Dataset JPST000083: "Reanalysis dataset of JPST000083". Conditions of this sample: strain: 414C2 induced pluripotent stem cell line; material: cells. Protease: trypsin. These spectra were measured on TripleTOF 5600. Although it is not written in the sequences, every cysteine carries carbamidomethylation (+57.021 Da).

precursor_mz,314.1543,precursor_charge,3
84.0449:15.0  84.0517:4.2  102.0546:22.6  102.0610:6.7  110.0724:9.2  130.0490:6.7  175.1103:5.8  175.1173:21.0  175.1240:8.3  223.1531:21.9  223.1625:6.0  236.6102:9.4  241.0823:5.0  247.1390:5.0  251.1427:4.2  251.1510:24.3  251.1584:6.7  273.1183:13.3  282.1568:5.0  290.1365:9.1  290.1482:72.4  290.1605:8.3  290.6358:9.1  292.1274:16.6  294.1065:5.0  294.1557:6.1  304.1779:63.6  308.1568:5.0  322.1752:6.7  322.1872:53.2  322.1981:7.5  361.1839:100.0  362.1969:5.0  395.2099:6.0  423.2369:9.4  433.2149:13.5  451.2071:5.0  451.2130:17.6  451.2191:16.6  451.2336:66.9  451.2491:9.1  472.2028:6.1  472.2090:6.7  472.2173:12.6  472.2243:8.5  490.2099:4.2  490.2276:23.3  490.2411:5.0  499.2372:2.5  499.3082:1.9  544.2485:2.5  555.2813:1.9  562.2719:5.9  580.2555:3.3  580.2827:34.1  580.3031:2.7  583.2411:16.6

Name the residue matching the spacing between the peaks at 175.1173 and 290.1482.
A difference of 115.0309 is observed; it matches aspartate (D), residue mass 115.0269.

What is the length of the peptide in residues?
Residue count: 8.

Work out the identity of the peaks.
175.1173 (y1+), 290.1482 (y2+), 361.1839 (y3+), 490.2276 (y4+), 251.1510 (b2+), 322.1872 (b3+), 451.2336 (b4+), 580.2827 (b5+), 290.6358 (b5++), 273.1183 (y2-NH3+), 472.2173 (y4-H2O+), 236.6102 (y4-H2O++), 304.1779 (b3-H2O+), 433.2149 (b4-H2O+), 562.2719 (b5-H2O+), 223.1531 (a2+), 423.2369 (a4+), 308.1568 (precursor-H2O+++), 84.0449 (imm E-H2O), 102.0546 (imm E), 110.0724 (imm H)

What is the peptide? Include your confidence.
HIAEEADR
Conf.: 99%